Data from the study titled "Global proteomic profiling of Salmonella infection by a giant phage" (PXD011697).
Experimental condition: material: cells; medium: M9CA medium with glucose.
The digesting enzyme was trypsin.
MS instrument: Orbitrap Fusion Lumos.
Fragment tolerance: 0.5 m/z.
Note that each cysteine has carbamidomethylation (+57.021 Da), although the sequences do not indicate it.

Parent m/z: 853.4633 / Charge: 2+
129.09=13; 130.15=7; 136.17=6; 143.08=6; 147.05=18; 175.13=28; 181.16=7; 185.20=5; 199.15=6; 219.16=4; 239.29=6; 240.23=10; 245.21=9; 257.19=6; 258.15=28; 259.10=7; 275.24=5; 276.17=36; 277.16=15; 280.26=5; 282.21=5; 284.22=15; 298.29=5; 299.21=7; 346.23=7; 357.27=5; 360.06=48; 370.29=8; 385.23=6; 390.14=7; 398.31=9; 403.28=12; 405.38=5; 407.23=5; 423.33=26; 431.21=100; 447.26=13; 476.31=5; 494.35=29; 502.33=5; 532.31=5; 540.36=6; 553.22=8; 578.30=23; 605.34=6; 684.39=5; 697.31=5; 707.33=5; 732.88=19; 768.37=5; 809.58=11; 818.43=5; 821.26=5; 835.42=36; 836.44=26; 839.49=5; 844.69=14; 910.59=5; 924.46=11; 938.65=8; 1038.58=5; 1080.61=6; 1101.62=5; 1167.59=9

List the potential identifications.
AAVPTVSGVYTGTAQKR
Est. probability: 0.99

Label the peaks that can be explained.
y1 (175.13) | y3 (431.21) | y4 (502.33) | y8 (924.46) | y10 (1080.61) | y11 (1167.59) | y13^2+ (684.39) | y14^2+ (732.88) | b2 (143.08) | p-18^2+ (844.69) | imm(Y) (136.17)

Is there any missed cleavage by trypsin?
1, namely after K16.